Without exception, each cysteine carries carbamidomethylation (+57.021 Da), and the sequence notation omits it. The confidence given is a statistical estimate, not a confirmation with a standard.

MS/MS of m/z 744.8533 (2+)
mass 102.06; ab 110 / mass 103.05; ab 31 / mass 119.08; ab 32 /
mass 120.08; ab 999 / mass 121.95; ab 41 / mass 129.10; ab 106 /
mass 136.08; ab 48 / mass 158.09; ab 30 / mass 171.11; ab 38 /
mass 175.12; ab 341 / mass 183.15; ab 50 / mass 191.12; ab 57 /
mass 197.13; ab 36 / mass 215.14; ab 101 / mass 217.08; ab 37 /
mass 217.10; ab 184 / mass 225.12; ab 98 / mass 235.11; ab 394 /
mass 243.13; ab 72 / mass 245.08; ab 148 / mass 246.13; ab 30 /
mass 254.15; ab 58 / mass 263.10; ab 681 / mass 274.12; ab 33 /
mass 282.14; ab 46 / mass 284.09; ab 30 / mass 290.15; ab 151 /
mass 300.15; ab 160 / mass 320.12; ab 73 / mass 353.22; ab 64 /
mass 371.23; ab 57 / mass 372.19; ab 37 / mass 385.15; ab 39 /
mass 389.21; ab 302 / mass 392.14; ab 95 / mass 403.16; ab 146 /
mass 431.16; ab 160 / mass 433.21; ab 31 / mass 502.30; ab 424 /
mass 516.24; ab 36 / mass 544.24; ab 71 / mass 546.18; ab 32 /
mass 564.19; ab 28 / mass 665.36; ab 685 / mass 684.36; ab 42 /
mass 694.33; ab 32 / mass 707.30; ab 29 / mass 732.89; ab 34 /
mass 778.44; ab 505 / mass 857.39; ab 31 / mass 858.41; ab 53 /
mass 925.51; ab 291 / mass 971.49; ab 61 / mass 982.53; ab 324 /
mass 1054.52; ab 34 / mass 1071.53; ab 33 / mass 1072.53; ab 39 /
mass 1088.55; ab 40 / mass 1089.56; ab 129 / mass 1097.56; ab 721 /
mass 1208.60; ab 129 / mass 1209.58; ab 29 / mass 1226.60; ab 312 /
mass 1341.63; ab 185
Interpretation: FDEN[+0.9840]GFLYIVDR (near certain, 99%)
Molecular formula: C69H97N15O22
Calculated mass: 1487.6933 Da
Mass error: -0.8 ppm
Explained intensity: 75%
Bonds covered: 11 of 11
Precursor neutral mass: 1487.692 Da
Order not shown by the fragments: none
Ions assigned: 102.06: E immonium | 120.08: F immonium | 136.08: Y immonium | 158.09: y1-NH3 | 175.12: y1 | 217.08: int(DE-CO) | 235.11: a2 | 245.08: int(DE) | 263.10: b2 | 290.15: y2 | 320.12: int(N[+0.9840]GF) | 372.19: y3-NH3 | 389.21: y3 | 392.14: b3 | 433.21: int(N[+0.9840]GFL) | 502.30: y4 | 546.18: b5-H2O | 564.19: b5 | 665.36: y5 | 778.44: y6 | 925.51: y7 | 982.53: y8 | 1097.56: y9 | 1208.60: y10-H2O | 1209.58: y10-NH3 | 1226.60: y10 | 1341.63: y11

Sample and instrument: The biological source of the sample is Marchantia polymorpha. Recorded for this sample: run type: fraction series; material: thallus with rhizoids; pooled conditions: Tak-1, Tak-2, Mpfer-1, Mpmri-1; extract: strong cation exchange fractionation; fraction: SCX fraction 7. Enzymatic digestion was performed using trypsin. Instrument and fragmentation method: Q Exactive Plus, HCD.